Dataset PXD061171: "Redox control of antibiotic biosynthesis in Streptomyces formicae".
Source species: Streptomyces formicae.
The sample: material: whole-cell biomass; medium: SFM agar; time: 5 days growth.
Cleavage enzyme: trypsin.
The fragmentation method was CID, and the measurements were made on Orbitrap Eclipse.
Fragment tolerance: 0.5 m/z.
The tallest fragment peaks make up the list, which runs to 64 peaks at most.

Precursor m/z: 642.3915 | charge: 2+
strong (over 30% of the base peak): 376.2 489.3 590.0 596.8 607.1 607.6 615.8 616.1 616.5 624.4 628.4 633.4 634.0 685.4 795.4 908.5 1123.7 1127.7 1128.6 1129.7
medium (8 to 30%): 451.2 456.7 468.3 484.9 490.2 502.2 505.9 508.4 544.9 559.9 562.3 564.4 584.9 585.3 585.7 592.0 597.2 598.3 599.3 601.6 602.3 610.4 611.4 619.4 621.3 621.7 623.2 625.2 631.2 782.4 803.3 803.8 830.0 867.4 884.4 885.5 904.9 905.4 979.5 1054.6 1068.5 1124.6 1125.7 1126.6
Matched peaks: y6 (502.2); y7 +P (599.3); y9 +PV (795.4); y10 +L (908.5); b1 +[TMTpro]-A (376.2); b2 +L (489.3); b4 +PV (685.4); b5 +P (782.4); parent-18(2+) (633.4); b2 M+1 (490.2)
Candidates:
* [TMTpro]-ALPVPAAGGAR | 90%
Modified residues: a TMTpro tag on the N-terminus
Elemental formula: C51[13C]7H99N15[15N]2O15
Calculated monoisotopic mass: 1282.7682 Da
Precursor error: +0.2 ppm
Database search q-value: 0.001
Protein: Siderophore biosynthesis non-ribosomal peptide synthetase modules, Bacillibactin synthetase component F (KY5_0487c, A0A291Q1Y7)
Taxon: Streptomyces formicae
Neutral mass: 1282.768 Da